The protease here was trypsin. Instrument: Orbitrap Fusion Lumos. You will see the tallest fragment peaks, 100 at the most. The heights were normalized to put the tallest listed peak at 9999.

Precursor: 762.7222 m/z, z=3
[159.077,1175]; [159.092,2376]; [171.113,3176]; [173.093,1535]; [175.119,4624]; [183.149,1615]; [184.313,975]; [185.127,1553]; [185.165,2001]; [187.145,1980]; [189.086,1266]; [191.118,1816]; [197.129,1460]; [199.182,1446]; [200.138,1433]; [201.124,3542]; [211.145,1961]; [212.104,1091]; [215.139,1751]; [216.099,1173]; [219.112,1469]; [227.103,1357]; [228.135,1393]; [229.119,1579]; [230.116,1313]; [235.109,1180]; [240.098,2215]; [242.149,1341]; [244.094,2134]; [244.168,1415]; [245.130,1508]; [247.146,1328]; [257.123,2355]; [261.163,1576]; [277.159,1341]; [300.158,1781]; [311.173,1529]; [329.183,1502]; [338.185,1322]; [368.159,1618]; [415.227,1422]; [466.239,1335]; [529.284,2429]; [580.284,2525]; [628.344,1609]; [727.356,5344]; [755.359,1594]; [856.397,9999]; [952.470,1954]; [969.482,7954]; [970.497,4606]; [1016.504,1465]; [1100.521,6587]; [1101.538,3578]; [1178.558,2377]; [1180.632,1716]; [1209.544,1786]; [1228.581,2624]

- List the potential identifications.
  FANTLVGVQQQMLEFNQYR
Estimated confidence: firm, 99%

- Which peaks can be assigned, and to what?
  m/z 175.12: y1 +R
m/z 338.19: y2 +Y
m/z 466.24: y3 +Q
m/z 580.28: y4 +N
m/z 727.36: y5 +F
m/z 856.40: y6 +E
m/z 969.48: y7 +L
m/z 1100.52: y8 +M
m/z 1228.58: y9 +Q
m/z 219.11: b2 +FA
m/z 529.28: b5-H2O
m/z 628.34: b6-H2O
m/z 191.12: a2
m/z 311.17: internal NTL-H2O
m/z 329.18: internal NTL